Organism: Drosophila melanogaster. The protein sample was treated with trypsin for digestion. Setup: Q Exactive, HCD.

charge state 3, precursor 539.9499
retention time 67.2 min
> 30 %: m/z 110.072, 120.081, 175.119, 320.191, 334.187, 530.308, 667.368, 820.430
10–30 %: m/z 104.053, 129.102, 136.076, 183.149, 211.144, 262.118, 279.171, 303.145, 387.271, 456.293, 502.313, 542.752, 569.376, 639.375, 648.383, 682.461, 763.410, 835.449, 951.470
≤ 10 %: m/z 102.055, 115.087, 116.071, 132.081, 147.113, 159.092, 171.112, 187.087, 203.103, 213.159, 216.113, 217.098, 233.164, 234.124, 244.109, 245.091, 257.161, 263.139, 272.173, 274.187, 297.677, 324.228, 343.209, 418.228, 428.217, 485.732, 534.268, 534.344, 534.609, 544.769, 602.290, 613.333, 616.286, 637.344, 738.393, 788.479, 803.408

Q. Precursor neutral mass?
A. Applying (m/z − 1.00728) × 3 yields 1616.828 Da.

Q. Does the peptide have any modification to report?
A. The answer is no.

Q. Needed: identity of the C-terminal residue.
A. That is arginine (R).

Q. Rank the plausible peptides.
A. YRPIHMGDNFIVR (confidence 0.99)

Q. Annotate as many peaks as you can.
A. imm. H at 110.072; y7 at 820.430; imm. F at 120.081; b4 at 530.308; b5(2+) at 334.187; b5 at 667.368; y1 at 175.119; y8 at 951.470; internal NF at 262.118; a4 at 502.313; y5 at 648.383; imm. M at 104.053; imm. Y at 136.076; b2-NH3 at 303.145; internal PI-CO at 183.149; a5 at 639.375; internal PI at 211.144; y3 at 387.271; y6 at 763.410; b9(2+) at 542.752; internal IV at 213.159; b8(2+) at 485.732; y2 at 274.187; y4 at 534.344; internal NF-CO at 234.124; y9(2+) at 544.769; y2-NH3 at 257.161; y7-NH3 at 803.408; b10(2+) at 616.286; b7(2+) at 428.217; parent-NH3(3+) at 534.268

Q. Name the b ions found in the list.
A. b4, b5, b7, b8, b9 and b10.

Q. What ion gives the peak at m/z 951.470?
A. Ion: y8. m/z: 951.470. Corresponds to the last 8 residues (MGDNFIVR), charge 1+.

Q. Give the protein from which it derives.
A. Transitional endoplasmic reticulum ATPase TER94 (TER94, Q7KN62), residues 140 to 152; number of other genes with the same peptide: 1.